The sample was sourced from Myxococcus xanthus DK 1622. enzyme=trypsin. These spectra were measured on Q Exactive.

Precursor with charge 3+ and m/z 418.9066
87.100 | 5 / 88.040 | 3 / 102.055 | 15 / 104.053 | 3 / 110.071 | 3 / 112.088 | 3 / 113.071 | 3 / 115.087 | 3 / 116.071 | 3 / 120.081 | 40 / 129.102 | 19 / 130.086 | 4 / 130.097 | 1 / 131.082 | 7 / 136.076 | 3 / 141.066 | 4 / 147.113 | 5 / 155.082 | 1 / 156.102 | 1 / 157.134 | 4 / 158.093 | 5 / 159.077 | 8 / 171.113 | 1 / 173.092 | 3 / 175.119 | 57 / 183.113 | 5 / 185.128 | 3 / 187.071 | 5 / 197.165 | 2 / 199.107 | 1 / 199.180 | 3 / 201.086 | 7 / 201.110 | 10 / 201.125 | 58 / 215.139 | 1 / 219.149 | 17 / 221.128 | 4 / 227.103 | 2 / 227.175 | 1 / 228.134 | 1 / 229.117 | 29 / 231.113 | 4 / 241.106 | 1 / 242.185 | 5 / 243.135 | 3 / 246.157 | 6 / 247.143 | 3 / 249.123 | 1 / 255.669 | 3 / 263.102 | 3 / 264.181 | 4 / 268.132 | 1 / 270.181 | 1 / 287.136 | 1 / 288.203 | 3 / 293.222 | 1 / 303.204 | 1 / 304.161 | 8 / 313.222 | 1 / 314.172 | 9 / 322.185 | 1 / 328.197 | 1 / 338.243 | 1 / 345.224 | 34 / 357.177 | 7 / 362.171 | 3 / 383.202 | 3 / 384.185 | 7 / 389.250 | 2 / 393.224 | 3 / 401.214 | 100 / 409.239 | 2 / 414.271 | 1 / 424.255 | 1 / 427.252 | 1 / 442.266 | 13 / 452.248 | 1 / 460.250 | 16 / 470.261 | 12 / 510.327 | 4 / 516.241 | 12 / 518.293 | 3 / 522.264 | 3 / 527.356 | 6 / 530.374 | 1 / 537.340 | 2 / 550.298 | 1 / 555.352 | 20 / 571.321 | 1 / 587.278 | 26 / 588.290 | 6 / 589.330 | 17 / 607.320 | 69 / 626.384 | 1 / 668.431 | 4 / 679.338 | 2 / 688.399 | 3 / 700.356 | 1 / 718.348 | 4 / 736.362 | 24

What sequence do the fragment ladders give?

Neutral precursor mass: 1253.698 Da, from m/z 418.9066 at charge 3+.

From the C-terminus, the y series, with water plus one proton (19.018) as its origin:
y1 175.119: +156.101 = R
y2 304.161: +129.042 = E
y3 401.214: +97.053 = P
y4 516.241: +115.027 = D
y5 587.278: +71.037 = A
y6 700.356: +113.078 = L/I
From the last y ion to the whole peptide (MH+): 554.35 = residues not identified by this step

Take a proton (1.007) as the start and read the b series from the N-terminus:
b2 242.185: +241.178 = a gap that could be K + L/I
b3 313.222: +71.037 = A
b4 442.266: +129.044 = E
b5 555.352: +113.086 = L/I
b6 668.431: +113.079 = L/I

These steps get as far as [241.178]AELLADPER, leaving the gaps open. Each L may be isoleucine.

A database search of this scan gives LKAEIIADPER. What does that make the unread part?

- LK: calculated 241.179, observed 241.178
Its calculated mass is 1253.698 Da, and the precursor gives 1253.698.

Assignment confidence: very strong, 99%
Ion assignments: 175.119 [y1] | 304.161 [y2] | 401.214 [y3] | 201.110 [y3^2] | 516.241 [y4] | 587.278 [y5] | 700.356 [y6] | 242.185 [b2] | 313.222 [b3] | 442.266 [b4] | 555.352 [b5] | 668.431 [b6] | 158.093 [y1-NH3] | 287.136 [y2-NH3] | 383.202 [y3-H2O] | 384.185 [y3-NH3] | 424.255 [b4-H2O] | 537.340 [b5-H2O] | 414.271 [a4] | 527.356 [a5] | 314.172 [int AEI] | 427.252 [int AEII] | 88.040 [imm D] | 102.055 [imm E] | 112.088 [imm R-NH3]
Likely also present: VEFDVAR (2+), giving 229.117 [b2] | 246.157 [y2] | 345.224 [y3] | 460.250 [y4] | 607.320 [y5] | 736.362 [y6]